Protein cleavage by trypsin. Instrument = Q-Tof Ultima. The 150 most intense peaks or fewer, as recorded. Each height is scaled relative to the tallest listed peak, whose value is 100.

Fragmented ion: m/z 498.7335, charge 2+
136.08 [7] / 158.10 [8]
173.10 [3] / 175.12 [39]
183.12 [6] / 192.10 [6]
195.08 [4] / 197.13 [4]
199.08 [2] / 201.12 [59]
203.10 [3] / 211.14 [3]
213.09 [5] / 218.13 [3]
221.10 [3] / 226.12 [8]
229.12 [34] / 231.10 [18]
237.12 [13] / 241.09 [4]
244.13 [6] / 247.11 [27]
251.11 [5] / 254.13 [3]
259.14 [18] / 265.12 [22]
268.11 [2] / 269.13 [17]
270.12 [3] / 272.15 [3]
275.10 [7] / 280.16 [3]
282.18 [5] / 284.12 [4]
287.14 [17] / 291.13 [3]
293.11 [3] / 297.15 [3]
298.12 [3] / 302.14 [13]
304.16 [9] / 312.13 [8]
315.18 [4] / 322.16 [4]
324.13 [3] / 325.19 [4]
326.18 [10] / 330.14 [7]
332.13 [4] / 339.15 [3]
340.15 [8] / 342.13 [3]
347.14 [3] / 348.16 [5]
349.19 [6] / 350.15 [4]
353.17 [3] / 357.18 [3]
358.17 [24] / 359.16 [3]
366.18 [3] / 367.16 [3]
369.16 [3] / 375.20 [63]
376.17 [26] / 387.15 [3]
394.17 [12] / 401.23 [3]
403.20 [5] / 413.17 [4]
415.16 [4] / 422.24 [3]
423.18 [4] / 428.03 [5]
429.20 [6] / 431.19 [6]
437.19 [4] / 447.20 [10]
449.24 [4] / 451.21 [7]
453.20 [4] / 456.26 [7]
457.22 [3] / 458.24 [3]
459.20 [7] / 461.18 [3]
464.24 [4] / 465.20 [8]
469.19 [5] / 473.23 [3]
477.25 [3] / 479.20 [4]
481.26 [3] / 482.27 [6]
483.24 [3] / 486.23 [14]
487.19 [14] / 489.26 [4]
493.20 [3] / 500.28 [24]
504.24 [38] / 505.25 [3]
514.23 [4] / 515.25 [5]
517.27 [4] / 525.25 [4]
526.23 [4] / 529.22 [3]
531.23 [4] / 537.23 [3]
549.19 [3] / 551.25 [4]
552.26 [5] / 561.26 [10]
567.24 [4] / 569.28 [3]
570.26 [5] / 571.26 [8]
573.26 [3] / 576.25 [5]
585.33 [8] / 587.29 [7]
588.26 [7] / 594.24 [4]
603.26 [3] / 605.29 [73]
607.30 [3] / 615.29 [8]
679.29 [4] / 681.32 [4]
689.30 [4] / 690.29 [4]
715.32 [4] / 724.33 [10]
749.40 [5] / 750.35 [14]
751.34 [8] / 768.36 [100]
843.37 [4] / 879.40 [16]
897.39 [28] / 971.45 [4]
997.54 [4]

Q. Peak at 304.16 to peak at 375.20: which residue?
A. The spacing of 71.04 matches alanine (A), whose residue mass is 71.04.

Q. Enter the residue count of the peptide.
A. Number of residues: 8.

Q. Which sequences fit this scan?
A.
1) VEYTEAER (99%)

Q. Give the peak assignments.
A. 158.10 y1-NH3 | 175.12 y1 | 201.12 a2 | 203.10 int TE-CO | 213.09 int TE-H2O | 229.12 b2 | 231.10 int TE | 237.12 int YT-CO | 247.11 int YT-H2O | 265.12 int YT | 275.10 int EY-H2O | 284.12 int TEA-H2O | 287.14 y2-NH3 | 293.11 int EY | 302.14 int TEA | 304.16 y2 | 357.18 y3-H2O | 358.17 y3-NH3 | 375.20 y3 | 376.17 y6-NH3²⁺ | 431.19 int TEAE | 465.20 int YTEA | 486.23 y4-H2O | 504.24 y4 | 505.25 y4 iso1 | 587.29 y5-H2O | 588.26 y5-NH3 | 605.29 y5 | 750.35 y6-H2O | 751.34 y6-NH3 | 768.36 y6 | 879.40 y7-H2O | 897.39 y7

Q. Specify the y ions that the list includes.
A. y1, y2, y3, y4, y5, y6 and y7.